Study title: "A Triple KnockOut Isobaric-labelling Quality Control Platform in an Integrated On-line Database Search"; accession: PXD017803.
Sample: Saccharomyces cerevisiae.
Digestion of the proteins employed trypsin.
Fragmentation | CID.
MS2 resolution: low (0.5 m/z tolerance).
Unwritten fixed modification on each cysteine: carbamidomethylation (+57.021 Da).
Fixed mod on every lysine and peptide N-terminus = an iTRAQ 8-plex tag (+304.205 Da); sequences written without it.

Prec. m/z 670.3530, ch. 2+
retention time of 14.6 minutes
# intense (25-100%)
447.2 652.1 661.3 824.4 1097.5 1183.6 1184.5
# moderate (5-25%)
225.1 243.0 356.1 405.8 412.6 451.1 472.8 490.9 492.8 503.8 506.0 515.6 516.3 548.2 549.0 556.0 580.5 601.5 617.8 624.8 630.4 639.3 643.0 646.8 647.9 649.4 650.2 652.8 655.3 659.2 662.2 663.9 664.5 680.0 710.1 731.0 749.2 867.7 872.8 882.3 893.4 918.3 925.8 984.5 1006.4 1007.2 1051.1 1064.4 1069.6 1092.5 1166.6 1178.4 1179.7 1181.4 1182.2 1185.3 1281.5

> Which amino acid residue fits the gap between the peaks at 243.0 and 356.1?
The observed gap, 113.1, agrees with the residue mass of leucine or isoleucine (L/I), 113.1.

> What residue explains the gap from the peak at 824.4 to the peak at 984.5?
The spacing comes out at 160.1. That corresponds to cysteine (C) with carbamidomethylation, residue mass 160.0.

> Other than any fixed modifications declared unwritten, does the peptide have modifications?
No modifications to list.

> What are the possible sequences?
AATLYCLSH
How sure: 99%

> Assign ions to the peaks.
{"225.1": "y2-H2O", "243.0": "y2", "356.1": "y3", "447.2": "b2", "548.2": "b3", "824.4": "b5", "893.4": "y7", "984.5": "b6", "1097.5": "b7", "1166.6": "b8-H2O", "1184.5": "b8", "1185.3": "b8 isotope"}

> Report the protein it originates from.
ATP-dependent 6-phosphofructokinase subunit alpha (PFK1, P16861), residues 614 to 622.

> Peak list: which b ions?
b2, b3, b5, b6, b7 and b8.

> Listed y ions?
y2, y3 and y7.